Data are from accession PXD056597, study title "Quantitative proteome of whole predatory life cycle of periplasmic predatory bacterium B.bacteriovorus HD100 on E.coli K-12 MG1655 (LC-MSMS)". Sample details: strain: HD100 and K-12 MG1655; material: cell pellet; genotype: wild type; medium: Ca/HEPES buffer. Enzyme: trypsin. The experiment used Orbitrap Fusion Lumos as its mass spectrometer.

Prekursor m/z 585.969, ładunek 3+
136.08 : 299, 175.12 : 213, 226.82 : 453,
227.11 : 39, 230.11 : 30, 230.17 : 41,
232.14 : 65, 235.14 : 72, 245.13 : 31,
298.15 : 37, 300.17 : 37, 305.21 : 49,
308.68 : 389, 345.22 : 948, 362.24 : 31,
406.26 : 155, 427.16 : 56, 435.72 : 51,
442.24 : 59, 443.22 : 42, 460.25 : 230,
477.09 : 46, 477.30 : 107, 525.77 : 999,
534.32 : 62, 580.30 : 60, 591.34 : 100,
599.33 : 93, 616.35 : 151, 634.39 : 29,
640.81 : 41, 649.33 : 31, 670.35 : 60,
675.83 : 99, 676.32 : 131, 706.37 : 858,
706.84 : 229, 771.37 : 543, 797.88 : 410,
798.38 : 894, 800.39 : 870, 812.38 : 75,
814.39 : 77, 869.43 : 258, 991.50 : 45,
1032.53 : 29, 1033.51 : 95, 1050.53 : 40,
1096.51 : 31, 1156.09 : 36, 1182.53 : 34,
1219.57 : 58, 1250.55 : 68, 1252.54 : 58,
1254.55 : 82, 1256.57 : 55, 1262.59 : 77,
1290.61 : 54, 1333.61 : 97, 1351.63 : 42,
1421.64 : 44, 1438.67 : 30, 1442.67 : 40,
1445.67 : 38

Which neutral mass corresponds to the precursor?
1754.885 Da. Working: subtract the proton mass 1.00728 from the m/z, then multiply by 3.

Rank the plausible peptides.
[+304.2071]-TAGGDYVGDRDLGR (prob. 0.99)

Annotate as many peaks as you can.
imm(Y) 136.08
y(1) 175.12
y(2) 232.14
y(5)-17^2 300.17
whole tag 305.21
y(5)^2 308.68
y(3) 345.22
b(1) 406.26
y(8)-17^2 435.72
y(4)-18 442.24
y(4)-17 443.22
y(4) 460.25
b(2) 477.30
y(9)^2 525.77
b(3) 534.32
b(4) 591.34
y(5)-17 599.33
y(5) 616.35
y(13)^2 675.83
y(13)^2+i 676.32
b(5) 706.37
y(7)-17 771.37
b(6) 869.43
y(9)-18 1032.53
y(9)-17 1033.51
y(9) 1050.53
y(13)-17 1333.61

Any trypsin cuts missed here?
Yes: after R10 (1 in all).